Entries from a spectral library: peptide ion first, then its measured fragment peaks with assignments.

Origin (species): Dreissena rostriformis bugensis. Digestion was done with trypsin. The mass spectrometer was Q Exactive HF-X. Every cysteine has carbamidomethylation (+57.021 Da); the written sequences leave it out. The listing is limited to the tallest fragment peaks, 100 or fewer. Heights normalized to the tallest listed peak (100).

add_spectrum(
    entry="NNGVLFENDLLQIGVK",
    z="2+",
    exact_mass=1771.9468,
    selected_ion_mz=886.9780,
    mzs=[286.115, 229.093, 1388.779, 242.150, 385.183, 1275.689, 975.481, 1128.628, 129.102, 303.203, 416.287, 1335.686, 313.188, 171.113, 399.151, 357.190, 340.160, 544.346, 426.273, 999.588, 120.081, 327.204, 147.113, 269.087, 143.118, 368.155, 212.067, 974.977, 256.166, 1334.674, 657.429, 475.286, 614.276, 185.129, 497.308, 527.243, 298.212, 226.119, 1423.700, 440.288, 213.087, 539.355, 381.250, 322.150, 527.323, 355.234, 284.124, 481.240, 619.272, 136.076, 1422.713, 197.129, 973.492, 398.278, 184.072, 610.393, 860.421, 578.256, 323.135, 260.197, 369.248, 367.172, 339.178, 130.086, 770.515, 1421.689, 1025.009, 271.141, 1060.529, 216.098, 464.214, 869.435, 310.214, 285.193, 227.176, 351.130, 713.348, 252.063, 468.317, 472.205, 579.252, 327.240, 732.354, 843.385, 157.134, 233.165, 1111.610, 1110.598, 506.188, 979.524, 958.486, 211.145, 453.243, 410.042, 436.220, 511.329, 410.109, 384.226, 175.119, 956.470],
    intensities=[100, 76, 41, 39, 39, 38, 30, 30, 29, 26, 24, 24, 24, 23, 23, 23, 22, 21, 20, 20, 18, 18, 18, 17, 16, 16, 15, 15, 15, 14, 14, 14, 14, 14, 13, 13, 12, 12, 12, 12, 11, 11, 11, 10, 10, 10, 10, 10, 9, 9, 9, 9, 9, 9, 9, 9, 9, 8, 8, 8, 8, 8, 8, 8, 8, 7, 7, 7, 7, 7, 7, 7, 7, 6, 6, 6, 6, 6, 6, 6, 6, 6, 6, 6, 6, 6, 6, 6, 6, 5, 5, 5, 5, 5, 5, 5, 5, 5, 5, 5],
    ion=["b3", "b2", "y12", "", "b4", "y11", "", "y10", "y1-H2O", "y3", "y4", "", "", "", "", "a4", "", "y5", "", "y9", "immonium F", "", "y1", "b3-NH3", "", "b4-NH3", "b2-NH3", "", "", "", "y6", "", "", "", "", "", "", "", "", "", "", "", "", "", "y5-NH3", "internal LLQ", "", "b5-NH3", "", "", "", "", "", "y4-H2O", "", "", "", "", "", "", "", "b4-H2O", "", "y1-NH3", "y7", "", "", "internal NGV", "", "", "", "", "", "y3-H2O", "internal LL", "", "", "", "internal LLQI", "internal ENDL", "", "", "", "", "", "", "y10-NH3", "", "internal FEND", "", "", "", "", "", "", "", "", "internal NGVL", "", ""]
)
Probability: 99%